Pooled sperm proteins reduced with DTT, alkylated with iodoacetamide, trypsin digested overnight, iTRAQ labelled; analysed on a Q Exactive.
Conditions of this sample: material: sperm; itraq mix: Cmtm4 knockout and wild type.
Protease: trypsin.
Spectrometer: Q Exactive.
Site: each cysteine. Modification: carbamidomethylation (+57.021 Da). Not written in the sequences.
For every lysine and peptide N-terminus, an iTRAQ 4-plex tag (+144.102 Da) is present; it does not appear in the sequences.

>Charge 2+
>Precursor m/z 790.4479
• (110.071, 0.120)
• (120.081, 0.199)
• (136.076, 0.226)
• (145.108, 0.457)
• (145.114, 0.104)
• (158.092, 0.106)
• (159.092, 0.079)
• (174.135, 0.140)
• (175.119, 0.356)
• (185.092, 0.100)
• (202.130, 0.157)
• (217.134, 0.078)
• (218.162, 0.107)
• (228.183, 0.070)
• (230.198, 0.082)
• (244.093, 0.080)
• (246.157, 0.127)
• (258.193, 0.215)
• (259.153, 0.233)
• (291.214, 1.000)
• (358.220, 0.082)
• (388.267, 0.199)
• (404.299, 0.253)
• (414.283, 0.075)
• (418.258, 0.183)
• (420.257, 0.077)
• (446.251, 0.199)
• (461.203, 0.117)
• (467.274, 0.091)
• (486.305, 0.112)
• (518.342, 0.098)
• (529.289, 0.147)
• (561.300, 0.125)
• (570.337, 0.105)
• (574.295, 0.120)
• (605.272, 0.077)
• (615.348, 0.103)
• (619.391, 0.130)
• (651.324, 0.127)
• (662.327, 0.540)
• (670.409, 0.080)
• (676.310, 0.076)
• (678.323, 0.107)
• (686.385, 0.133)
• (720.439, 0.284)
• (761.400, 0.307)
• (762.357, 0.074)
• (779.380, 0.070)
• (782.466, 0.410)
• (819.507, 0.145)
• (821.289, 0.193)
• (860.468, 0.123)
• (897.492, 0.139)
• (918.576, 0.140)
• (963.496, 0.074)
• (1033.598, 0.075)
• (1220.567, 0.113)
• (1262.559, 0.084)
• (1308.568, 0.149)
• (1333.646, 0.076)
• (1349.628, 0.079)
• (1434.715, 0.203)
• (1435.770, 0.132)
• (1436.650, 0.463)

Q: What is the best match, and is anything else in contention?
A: GPFTDVVTTNLK (confidence 0.99)

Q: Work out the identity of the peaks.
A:
y1	291.214
y2	404.299
y3	518.342
y4	619.391
y5	720.439
y6	819.507
y7	918.576
y8	1033.598
b1	202.130
b3	446.251
b5	662.327
b6	761.400
b7	860.468
b4-H2O	529.289
a1	174.135
a3	418.258
internal-PFTD	461.203
imm F	120.081
tag ion	145.108